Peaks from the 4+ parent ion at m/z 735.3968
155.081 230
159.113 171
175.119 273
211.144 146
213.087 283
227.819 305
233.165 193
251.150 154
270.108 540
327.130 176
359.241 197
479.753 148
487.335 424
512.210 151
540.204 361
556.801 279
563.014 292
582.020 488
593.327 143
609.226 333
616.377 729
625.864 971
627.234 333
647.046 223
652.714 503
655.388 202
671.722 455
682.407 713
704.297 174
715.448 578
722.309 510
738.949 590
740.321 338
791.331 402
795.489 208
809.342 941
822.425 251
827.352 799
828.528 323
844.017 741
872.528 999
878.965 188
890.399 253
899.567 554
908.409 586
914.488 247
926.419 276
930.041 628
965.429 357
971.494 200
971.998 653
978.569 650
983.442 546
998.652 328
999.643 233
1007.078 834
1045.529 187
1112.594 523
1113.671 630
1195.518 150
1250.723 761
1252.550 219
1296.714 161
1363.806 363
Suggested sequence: ESDAHSLSVGPDGPLLLHDVALVEKIAR
Confidence in the match: 50%
Close rivals: ESDAHSLSVGPDGPLLLHDVALVEKLAR (50%)
Mass alone cannot separate the I and L versions.
Assigned peaks (top candidate):
y1 175.119
y3 359.241
y4 487.335
y5 616.377
y6 715.448
y7 828.528
y8 899.567
y10 1113.671
y11 1250.723
y11^2+ 625.864
y12 1363.806
y12^2+ 682.407
y13^2+ 738.949
y14^2+ 795.489
y15^2+ 844.017
y15^3+ 563.014
y16^2+ 872.528
y16^3+ 582.020
y17^2+ 930.041
y18^2+ 978.569
y18^3+ 652.714
y19^2+ 1007.078
y19^3+ 671.722
b5 540.204
b6 627.234
b7 740.321
b8 827.352
b9 926.419
b10 983.442
b12 1195.518
b13 1252.550
b6-18 609.226
b7-18 722.309
b8-18 809.342
b9-18 908.409
b10-18 965.429
a5 512.210
GP internal 155.081
PL internal 211.144
PD internal 213.087
LH internal 251.150
GPD internal 270.108
GPDG internal 327.130
PDGPLL internal 593.327

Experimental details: Experimental condition: material: bacterial colonies isolated from retail chicken meat; medium: selective agar, microaerobic, 37 °C; extract: whole-cell lysate, in-gel trypsin digest. Peptides were produced with trypsin as the protease. Instrument used: Orbitrap Exploris 240.